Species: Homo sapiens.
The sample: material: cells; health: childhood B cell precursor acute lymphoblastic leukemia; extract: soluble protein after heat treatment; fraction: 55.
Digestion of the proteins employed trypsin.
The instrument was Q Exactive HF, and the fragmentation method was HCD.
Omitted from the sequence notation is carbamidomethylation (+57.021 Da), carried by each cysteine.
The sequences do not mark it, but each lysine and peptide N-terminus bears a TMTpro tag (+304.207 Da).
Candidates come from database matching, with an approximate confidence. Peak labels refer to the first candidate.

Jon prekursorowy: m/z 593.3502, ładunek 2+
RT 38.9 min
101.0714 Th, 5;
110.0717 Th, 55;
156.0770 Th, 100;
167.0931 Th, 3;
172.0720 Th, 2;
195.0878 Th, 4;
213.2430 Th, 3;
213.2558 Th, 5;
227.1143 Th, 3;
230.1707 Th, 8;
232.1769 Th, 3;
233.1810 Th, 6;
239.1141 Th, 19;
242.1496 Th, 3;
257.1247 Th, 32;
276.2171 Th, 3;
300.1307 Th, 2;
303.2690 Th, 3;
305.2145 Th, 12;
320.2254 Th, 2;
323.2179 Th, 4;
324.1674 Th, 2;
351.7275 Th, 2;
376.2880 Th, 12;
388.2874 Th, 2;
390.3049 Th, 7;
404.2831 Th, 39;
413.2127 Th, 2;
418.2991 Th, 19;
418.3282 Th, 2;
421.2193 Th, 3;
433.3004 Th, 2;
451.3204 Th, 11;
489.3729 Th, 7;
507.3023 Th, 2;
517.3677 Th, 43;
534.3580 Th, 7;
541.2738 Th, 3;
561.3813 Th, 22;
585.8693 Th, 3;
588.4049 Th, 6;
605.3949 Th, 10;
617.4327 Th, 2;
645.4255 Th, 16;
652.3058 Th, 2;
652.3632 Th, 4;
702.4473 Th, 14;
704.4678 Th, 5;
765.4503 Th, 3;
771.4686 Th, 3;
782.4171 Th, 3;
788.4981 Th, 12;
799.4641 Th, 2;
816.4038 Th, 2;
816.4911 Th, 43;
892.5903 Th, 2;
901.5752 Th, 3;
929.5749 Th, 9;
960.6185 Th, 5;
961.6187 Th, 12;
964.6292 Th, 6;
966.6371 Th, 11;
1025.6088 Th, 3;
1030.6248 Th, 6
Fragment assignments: 156.0770: y1, 110.0717: imm. H, 517.3677: b2, 816.4911: b5, 404.2831: b1, 257.1247: y2, 239.1141: y2-H2O, 645.4255: b3, 702.4473: b4, 305.2145: cleaved tag, 376.2880: a1, 788.4981: a5, 929.5749: b6, 489.3729: a2, 1030.6248: b7, 101.0714: imm. Q, 901.5752: a6, 242.1496: int. LQ, 782.4171: y7, 541.2738: y5, 300.1307: int. QGN, 413.2127: int. LQGN, 172.0720: int. GN, 799.4641: b5-NH3, 652.3058: y6-NH3, 617.4327: a3
Leading candidate: VLQGNITH - 0.99
Molecular formula: C46[13C]7H89N13[15N]2O15
Precursor error: +1.7 ppm
Matched intensity: 69%
Bond coverage: 7 of 7
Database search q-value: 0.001
Measured neutral mass: 1184.686 Da
Order taken from the database: none